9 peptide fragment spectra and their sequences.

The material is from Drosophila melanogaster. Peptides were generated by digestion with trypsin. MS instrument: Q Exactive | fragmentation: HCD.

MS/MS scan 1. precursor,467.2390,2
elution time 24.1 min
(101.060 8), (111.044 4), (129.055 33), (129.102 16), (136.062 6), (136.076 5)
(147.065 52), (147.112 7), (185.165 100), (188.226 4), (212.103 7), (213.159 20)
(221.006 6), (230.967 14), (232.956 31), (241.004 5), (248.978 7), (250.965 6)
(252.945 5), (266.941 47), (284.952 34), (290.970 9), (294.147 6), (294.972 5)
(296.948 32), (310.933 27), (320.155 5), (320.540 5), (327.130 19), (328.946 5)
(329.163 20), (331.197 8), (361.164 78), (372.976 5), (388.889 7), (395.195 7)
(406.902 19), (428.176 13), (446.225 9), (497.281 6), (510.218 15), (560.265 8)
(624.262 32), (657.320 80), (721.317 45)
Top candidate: VLPNDTM(+15.99)K [99%]
Interpreted peaks: 147.112 = y1 | 294.147 = y2 | 395.195 = y3 | 510.218 = y4 | 624.262 = y5 | 721.317 = y6 | 361.164 = y6++ | 213.159 = b2 | 129.102 = y1-H2O | 331.197 = y3-CH4SO | 446.225 = y4-CH4SO | 560.265 = y5-CH4SO | 657.320 = y6-CH4SO | 329.163 = y6-CH4SO++ | 185.165 = a2 | 327.130 = int. PND | 428.176 = int. PNDT

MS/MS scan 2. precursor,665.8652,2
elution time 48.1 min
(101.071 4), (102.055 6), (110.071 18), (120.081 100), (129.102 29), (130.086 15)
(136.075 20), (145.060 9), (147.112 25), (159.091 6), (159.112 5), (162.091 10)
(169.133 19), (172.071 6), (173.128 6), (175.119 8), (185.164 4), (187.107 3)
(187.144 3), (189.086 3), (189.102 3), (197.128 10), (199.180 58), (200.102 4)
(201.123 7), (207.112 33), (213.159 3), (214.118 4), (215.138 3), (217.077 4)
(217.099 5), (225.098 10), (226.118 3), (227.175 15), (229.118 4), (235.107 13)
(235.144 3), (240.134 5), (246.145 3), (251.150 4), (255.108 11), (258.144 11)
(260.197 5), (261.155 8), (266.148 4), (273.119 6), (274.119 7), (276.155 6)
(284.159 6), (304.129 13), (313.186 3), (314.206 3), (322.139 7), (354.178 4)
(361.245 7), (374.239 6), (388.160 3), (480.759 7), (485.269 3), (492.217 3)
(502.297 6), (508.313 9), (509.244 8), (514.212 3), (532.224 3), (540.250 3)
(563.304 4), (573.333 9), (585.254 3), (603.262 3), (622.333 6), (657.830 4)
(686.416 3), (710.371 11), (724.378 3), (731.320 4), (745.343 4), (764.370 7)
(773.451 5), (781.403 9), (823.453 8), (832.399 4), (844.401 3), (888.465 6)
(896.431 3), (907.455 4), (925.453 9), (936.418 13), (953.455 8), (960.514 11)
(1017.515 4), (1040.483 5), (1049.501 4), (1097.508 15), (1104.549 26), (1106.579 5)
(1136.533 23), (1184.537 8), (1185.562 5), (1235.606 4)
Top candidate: IISEDSLAQINK [99%]
From protein: Zinc finger protein 277 (CG9890, Q9W1V7)
Interpreted peaks: 147.112 = y1 | 261.155 = y2 | 374.239 = y3 | 502.297 = y4 | 573.333 = y5 | 686.416 = y6 | 773.451 = y7 | 1017.515 = y9 | 1104.549 = y10 | 227.175 = b2 | 314.206 = b3 | 129.102 = y1-H2O | 130.086 = y1-NH3 | 485.269 = y4-NH3 | 199.180 = a2 | 313.186 = int. LAQ | 101.071 = imm. Q | 102.055 = imm. E

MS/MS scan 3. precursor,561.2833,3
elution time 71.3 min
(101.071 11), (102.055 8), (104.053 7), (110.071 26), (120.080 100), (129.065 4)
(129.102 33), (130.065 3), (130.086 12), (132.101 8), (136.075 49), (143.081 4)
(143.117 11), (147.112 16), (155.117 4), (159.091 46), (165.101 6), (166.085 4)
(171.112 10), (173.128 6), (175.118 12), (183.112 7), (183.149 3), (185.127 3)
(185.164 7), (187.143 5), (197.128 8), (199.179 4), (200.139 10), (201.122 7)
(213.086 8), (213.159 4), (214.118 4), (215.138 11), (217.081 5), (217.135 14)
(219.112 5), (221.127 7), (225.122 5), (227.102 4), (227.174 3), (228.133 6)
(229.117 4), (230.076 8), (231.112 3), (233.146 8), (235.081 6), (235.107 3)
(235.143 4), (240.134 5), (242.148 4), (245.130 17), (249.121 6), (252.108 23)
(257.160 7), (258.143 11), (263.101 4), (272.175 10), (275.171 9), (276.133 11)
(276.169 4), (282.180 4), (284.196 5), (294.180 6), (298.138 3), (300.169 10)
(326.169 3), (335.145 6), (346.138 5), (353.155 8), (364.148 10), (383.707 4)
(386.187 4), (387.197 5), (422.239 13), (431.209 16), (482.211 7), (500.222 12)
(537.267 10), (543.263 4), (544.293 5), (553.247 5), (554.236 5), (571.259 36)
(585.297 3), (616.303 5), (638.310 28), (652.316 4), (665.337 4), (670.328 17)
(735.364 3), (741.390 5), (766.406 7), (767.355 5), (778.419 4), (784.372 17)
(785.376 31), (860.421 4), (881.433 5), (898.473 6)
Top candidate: NHTFAVNLFTDFQK [99%]
From protein: Eukaryotic translation initiation factor 3 subunit B (eIF3b, Q0E940)
Interpreted peaks: 147.112 = y1 | 275.171 = y2 | 422.239 = y3 | 537.267 = y4 | 638.310 = y5 | 785.376 = y6 | 898.473 = y7 | 665.337 = y11++ | 252.108 = b2 | 353.155 = b3 | 500.222 = b4 | 571.259 = b5 | 670.328 = b6 | 784.372 = b7 | 129.102 = y1-H2O | 130.086 = y1-NH3 | 257.160 = y2-H2O | 258.143 = y2-NH3 | 881.433 = y7-NH3 | 235.081 = b2-NH3 | 335.145 = b3-H2O | 482.211 = b4-H2O | 553.247 = b5-H2O | 554.236 = b5-NH3 | 652.316 = b6-H2O | 543.263 = a5 | 143.117 = int. AV-CO | 171.112 = int. AV | 200.139 = int. NL-CO | 214.118 = int. VN | 217.081 = int. TD | 219.112 = int. FA | 221.127 = int. TF-CO | 228.133 = int. NL | 231.112 = int. TF-H2O | 235.107 = int. DF-CO | 249.121 = int. TF | 263.101 = int. DF | 276.133 = int. FQ | 346.138 = int. FTD-H2O | 364.148 = int. FTD | 101.071 = imm. Q | 110.071 = imm. H | 120.080 = imm. F

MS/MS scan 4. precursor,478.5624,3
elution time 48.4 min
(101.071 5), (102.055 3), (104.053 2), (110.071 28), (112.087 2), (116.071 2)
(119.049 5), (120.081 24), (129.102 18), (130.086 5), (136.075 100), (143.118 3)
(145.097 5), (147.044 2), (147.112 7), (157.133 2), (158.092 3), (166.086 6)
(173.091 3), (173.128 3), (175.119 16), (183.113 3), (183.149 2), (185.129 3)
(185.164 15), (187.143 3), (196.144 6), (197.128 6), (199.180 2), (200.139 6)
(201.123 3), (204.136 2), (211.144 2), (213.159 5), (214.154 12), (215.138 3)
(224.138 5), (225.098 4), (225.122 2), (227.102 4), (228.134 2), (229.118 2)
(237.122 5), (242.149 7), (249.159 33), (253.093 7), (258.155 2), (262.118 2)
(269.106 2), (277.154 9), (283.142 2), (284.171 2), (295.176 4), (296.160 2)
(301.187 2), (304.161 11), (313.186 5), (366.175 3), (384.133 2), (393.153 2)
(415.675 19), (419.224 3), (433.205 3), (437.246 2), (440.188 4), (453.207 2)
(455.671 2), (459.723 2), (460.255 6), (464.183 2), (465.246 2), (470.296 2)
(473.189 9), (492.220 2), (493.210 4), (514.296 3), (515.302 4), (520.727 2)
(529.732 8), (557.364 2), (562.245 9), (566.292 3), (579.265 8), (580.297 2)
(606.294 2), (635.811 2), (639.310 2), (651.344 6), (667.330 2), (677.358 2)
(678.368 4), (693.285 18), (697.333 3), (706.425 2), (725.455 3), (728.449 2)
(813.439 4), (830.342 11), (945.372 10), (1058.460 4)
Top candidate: YLVLDHMEEER [99%]
Interpreted peaks: 175.119 = y1 | 304.161 = y2 | 433.205 = y3 | 562.245 = y4 | 693.285 = y5 | 830.342 = y6 | 415.675 = y6++ | 945.372 = y7 | 473.189 = y7++ | 1058.460 = y8 | 529.732 = y8++ | 579.265 = y9++ | 635.811 = y10++ | 277.154 = b2 | 158.092 = y1-NH3 | 464.183 = y7-H2O++ | 520.727 = y8-H2O++ | 249.159 = a2 | 185.164 = int. LV-CO | 201.123 = int. LD-CO | 213.159 = int. LV | 225.098 = int. DH-CO | 229.118 = int. LD | 253.093 = int. DH | 269.106 = int. HM | 366.175 = int. LDH | 384.133 = int. DHM | 465.246 = int. VLDH | 102.055 = imm. E | 104.053 = imm. M | 110.071 = imm. H | 112.087 = imm. R-NH3 | 136.075 = imm. Y

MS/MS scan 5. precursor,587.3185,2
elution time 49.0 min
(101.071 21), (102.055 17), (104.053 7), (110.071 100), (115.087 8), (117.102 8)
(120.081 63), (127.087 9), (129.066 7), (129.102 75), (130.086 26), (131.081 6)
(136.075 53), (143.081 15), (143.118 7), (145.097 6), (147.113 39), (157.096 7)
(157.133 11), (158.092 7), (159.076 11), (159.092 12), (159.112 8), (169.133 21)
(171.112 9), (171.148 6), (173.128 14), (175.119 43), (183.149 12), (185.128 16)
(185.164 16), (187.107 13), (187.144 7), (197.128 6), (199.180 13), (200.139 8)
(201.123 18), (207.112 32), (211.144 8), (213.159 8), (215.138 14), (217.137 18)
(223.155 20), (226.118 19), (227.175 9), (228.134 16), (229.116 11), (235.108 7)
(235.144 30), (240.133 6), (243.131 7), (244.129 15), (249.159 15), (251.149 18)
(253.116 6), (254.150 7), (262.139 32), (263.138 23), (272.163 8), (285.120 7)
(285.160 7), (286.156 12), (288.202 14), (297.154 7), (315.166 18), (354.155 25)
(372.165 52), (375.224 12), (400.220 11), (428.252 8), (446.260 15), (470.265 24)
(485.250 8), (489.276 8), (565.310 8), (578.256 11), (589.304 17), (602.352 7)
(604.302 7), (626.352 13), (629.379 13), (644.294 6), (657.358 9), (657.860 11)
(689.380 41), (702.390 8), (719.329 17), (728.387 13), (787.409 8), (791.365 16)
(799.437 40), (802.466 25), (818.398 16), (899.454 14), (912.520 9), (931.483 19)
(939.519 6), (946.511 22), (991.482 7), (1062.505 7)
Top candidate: SFHISGVALDK [99%]
From protein: 39 kDa FK506-binding nuclear protein (Fkbp39, P54397)
Interpreted peaks: 147.113 = y1 | 262.139 = y2 | 375.224 = y3 | 446.260 = y4 | 602.352 = y6 | 689.380 = y7 | 802.466 = y8 | 939.519 = y9 | 470.265 = y9++ | 235.108 = b2 | 372.165 = b3 | 485.250 = b4 | 129.102 = y1-H2O | 130.086 = y1-NH3 | 244.129 = y2-H2O | 428.252 = y4-H2O | 354.155 = b3-H2O | 207.112 = a2 | 228.134 = int. GVA | 315.166 = int. SGVA | 110.071 = imm. H | 120.081 = imm. F

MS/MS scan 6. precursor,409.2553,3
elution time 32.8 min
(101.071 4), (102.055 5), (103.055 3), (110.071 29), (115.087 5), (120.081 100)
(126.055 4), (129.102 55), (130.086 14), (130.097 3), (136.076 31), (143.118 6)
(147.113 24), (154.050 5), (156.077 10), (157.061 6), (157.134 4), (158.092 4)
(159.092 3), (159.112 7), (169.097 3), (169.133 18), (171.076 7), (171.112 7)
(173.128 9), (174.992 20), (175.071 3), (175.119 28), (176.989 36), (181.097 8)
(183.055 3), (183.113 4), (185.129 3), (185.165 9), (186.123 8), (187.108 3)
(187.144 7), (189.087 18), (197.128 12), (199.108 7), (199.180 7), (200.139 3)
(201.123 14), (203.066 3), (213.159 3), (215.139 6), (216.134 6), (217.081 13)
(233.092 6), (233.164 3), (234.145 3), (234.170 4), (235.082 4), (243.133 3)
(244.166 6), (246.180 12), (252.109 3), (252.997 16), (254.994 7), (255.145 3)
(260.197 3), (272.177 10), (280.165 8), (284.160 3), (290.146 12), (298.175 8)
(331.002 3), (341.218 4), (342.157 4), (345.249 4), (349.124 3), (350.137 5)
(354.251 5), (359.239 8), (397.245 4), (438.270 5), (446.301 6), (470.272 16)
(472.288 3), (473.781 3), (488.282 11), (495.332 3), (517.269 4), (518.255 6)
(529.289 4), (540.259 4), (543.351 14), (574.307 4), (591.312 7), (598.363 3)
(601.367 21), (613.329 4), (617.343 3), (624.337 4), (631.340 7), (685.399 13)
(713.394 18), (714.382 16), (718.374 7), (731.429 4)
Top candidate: LGKPVSTPTVVK [90%]
From protein: Protein 4.1 homolog (cora, Q9V8R9)
Interpreted peaks: 147.113 = y1 | 246.180 = y2 | 345.249 = y3 | 173.128 = y3++ | 446.301 = y4 | 543.351 = y5 | 272.177 = y5++ | 731.429 = y7 | 171.112 = b2 | 495.332 = b5 | 129.102 = y1-H2O | 130.086 = y1-NH3 | 215.139 = y4-NH3++ | 143.118 = a2

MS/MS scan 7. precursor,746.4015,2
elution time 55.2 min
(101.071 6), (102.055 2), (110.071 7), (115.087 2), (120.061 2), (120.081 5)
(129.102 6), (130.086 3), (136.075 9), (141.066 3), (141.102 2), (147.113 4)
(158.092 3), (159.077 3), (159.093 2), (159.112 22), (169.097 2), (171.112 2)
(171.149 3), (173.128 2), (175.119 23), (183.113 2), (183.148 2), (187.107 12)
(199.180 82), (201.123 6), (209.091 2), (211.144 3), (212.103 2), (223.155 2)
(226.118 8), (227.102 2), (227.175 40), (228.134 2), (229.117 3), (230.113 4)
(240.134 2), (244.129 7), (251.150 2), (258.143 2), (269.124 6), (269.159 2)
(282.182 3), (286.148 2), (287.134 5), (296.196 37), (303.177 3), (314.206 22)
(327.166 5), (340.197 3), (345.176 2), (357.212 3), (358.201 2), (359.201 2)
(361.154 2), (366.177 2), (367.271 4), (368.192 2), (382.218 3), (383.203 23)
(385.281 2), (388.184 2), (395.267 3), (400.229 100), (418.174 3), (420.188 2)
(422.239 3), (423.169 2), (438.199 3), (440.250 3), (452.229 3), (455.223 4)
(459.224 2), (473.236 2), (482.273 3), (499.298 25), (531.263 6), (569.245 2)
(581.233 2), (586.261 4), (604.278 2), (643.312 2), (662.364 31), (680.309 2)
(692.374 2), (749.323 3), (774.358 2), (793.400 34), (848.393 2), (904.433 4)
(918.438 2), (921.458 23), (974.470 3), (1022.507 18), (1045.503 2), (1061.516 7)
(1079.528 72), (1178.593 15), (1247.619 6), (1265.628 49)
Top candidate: LISVGTQMYVPQR [99%]
Interpreted peaks: 175.119 = y1 | 303.177 = y2 | 400.229 = y3 | 499.298 = y4 | 662.364 = y5 | 793.400 = y6 | 921.458 = y7 | 1022.507 = y8 | 1079.528 = y9 | 1178.593 = y10 | 1265.628 = y11 | 227.175 = b2 | 314.206 = b3 | 158.092 = y1-NH3 | 286.148 = y2-NH3 | 382.218 = y3-H2O | 383.203 = y3-NH3 | 482.273 = y4-NH3 | 904.433 = y7-NH3 | 1061.516 = y9-H2O | 531.263 = y9-H2O++ | 1247.619 = y11-H2O | 296.196 = b3-H2O | 395.267 = b4-H2O | 199.180 = a2 | 141.066 = int. GT-H2O | 159.077 = int. GT | 159.112 = int. SV-CO | 169.097 = int. SV-H2O | 173.128 = int. IS-CO | 183.113 = int. IS-H2O | 187.107 = int. SV | 201.123 = int. IS | 212.103 = int. TQ-H2O | 226.118 = int. PQ | 230.113 = int. TQ | 240.134 = int. VGT-H2O | 244.129 = int. SVG | 258.143 = int. VGT | 269.124 = int. GTQ-H2O | 287.134 = int. GTQ | 345.176 = int. SVGT | 357.212 = int. ISVG | 361.154 = int. TQM | 418.174 = int. GTQM | 423.169 = int. QMY | 101.071 = imm. Q | 136.075 = imm. Y

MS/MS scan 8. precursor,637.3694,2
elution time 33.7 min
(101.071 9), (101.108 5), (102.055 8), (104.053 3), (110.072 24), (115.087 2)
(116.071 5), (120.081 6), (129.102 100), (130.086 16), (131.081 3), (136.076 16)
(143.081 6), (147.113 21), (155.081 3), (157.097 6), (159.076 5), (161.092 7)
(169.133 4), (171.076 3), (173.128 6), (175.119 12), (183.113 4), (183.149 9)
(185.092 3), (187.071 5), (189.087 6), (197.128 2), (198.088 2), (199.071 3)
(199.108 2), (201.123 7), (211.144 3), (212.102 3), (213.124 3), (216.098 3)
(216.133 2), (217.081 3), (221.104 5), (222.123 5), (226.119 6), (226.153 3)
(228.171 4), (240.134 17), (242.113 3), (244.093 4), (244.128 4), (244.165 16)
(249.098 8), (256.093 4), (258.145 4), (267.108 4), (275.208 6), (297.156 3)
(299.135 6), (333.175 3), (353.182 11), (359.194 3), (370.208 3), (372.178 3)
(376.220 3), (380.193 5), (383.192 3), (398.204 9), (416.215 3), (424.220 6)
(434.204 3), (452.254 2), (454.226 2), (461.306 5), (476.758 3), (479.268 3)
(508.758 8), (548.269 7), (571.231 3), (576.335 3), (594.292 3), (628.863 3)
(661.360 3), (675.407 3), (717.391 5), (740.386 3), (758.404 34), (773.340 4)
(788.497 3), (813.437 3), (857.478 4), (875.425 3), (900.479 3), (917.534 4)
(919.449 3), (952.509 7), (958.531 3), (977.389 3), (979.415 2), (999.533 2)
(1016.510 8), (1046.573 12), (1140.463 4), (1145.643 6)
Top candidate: KVEELVDSVKK [99%]
From protein: THO complex subunit 2 (tho2, E2QCS8)
Interpreted peaks: 147.113 = y1 | 275.208 = y2 | 461.306 = y4 | 576.335 = y5 | 675.407 = y6 | 788.497 = y7 | 917.534 = y8 | 1046.573 = y9 | 1145.643 = y10 | 228.171 = b2 | 813.437 = b7 | 999.533 = b9 | 129.102 = y1-H2O | 130.086 = y1-NH3 | 211.144 = b2-NH3 | 101.108 = a1 | 628.863 = parent-NH3++ | 102.055 = imm. E

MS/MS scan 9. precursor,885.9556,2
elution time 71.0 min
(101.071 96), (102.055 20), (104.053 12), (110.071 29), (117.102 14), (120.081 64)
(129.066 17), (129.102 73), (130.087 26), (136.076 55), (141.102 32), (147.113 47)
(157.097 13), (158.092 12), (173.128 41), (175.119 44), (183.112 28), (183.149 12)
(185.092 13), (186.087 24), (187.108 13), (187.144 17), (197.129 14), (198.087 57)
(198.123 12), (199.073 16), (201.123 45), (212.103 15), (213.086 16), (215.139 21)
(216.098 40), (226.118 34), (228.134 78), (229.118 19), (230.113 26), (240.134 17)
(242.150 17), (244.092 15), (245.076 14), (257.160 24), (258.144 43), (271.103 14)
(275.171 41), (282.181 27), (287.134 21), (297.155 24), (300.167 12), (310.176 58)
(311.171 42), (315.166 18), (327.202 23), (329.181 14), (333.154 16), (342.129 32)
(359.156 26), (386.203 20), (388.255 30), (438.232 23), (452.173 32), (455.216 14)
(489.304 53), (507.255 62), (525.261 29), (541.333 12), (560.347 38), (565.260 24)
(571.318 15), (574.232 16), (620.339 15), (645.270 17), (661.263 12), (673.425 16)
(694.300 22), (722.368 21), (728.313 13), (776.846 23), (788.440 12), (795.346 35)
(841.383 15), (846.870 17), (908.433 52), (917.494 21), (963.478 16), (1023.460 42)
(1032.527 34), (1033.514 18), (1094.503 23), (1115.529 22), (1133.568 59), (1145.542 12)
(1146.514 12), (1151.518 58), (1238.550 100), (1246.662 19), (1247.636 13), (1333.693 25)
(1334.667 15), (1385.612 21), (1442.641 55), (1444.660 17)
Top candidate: (-17.03)-QVVQSLTDEDIATIQK [99%]
From protein: DNA replication licensing factor Mcm2 (Mcm2, P49735)
Interpreted peaks: 147.113 = y1 | 275.171 = y2 | 388.255 = y3 | 489.304 = y4 | 673.425 = y6 | 917.494 = y8 | 1032.527 = y9 | 1133.568 = y10 | 1246.662 = y11 | 1333.693 = y12 | 310.176 = b3 | 438.232 = b4 | 525.261 = b5 | 129.102 = y1-H2O | 130.087 = y1-NH3 | 257.160 = y2-H2O | 258.144 = y2-NH3 | 507.255 = b5-H2O | 620.339 = b6-H2O | 722.368 = b7-NH3 | 183.112 = a2 | 282.181 = a3 | 297.155 = int. VQS-H2O | 311.171 = int. QSL-H2O | 315.166 = int. VQS | 327.202 = int. VVQ | 329.181 = int. QSL | 101.071 = imm. Q | 102.055 = imm. E